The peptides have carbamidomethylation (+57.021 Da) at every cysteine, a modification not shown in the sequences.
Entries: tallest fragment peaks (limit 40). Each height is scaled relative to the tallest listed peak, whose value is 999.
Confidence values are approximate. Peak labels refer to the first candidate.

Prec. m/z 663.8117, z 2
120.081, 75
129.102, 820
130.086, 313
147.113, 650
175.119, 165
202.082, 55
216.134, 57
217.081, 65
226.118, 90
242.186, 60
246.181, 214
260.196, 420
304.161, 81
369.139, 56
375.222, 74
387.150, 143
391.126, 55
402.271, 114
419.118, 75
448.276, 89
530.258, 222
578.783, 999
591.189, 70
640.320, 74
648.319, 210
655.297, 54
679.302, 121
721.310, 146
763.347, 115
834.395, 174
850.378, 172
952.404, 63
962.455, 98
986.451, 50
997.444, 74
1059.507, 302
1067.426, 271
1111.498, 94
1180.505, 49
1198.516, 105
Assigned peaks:
147.11 → y1 +K
260.20 → y2 +I
375.22 → y3 +D
648.32 → y6 +SAD
763.35 → y7 +N[Deamidated]
850.38 → y8 +S
997.44 → y9 +F
1111.50 → y10 +N
1198.52 → y11 +S
216.13 → b2 +KS
679.30 → b6
952.40 → b9 +SAD
1067.43 → b10 +D
1180.51 → b11 +I
129.10 → y1-18
130.09 → y1-17
242.19 → y2-18
655.30 → precursor-17^2
202.08 → int. SN
120.08 → F immonium
Peptide candidates:
1. KSNFSN[Deamidated]SADDIK (confident, 99%)
Calculated monoisotopic mass: 1325.6099 Da | Precursor mass error: -0.8 ppm | Matched intensity: 54% | Bond coverage: 9 of 11 | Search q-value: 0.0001 | Taxon: Homo sapiens | Observed mass: 1325.609 Da | Order not fixed by the main ion series: S7-D9

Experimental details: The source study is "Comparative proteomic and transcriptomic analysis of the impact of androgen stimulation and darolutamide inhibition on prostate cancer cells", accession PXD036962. The sample originates from Homo sapiens. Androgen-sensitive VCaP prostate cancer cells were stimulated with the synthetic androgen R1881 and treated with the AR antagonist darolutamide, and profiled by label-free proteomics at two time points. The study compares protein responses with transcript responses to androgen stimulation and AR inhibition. Experimental condition: strain: VCaP; material: prostate cancer cell line. The enzyme used for digestion was trypsin. The peptide ions were fragmented by HCD; the mass spectrometer was Q Exactive Plus.